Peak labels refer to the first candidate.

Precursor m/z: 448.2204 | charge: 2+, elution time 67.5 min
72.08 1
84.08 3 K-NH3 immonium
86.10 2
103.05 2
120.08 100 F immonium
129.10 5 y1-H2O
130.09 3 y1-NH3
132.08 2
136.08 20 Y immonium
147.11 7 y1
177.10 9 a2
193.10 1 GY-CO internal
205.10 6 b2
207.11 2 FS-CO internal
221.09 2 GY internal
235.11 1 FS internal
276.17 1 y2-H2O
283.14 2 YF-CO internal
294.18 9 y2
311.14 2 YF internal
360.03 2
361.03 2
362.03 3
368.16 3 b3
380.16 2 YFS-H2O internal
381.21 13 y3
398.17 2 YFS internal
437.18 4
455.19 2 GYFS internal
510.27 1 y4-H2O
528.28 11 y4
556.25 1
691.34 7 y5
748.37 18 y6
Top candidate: FGYFSFK (near certain, 99%)
Modifications: none
Molecular formula: C47H58N8O10
Backbone bonds with an ion: 6 of 6
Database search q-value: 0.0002
Measured neutral mass: 894.426 Da

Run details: Taxon: Segatella baroniae B14. The sample: strain: B14; material: cells; medium: M2-B. Proteolysis was carried out with trypsin. The fragmentation method was HCD, and the measurements were made on Q Exactive HF.